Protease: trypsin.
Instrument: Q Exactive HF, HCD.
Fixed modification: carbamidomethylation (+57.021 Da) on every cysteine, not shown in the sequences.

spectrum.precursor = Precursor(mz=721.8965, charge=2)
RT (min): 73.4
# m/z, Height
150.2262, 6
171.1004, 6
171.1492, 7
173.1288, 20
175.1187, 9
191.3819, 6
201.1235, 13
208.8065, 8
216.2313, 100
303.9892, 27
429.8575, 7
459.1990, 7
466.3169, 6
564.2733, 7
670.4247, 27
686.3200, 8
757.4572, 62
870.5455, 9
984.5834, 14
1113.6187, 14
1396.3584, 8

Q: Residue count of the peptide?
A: Its length is 13 residues.

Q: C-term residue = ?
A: Arginine, R.

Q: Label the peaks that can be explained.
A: 173.1288 -> a2, 175.1187 -> y1, 201.1235 -> b2, 670.4247 -> y6, 757.4572 -> y7, 870.5455 -> y8, 984.5834 -> y9, 1113.6187 -> y10

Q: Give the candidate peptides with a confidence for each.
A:
  SLEENISPITLAR | high

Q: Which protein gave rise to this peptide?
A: Probable cysteine--tRNA ligase, mitochondrial (cars2, A0AA70QHQ6), residues 131 to 143.

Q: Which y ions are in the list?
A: y1, y6, y7, y8, y9 and y10.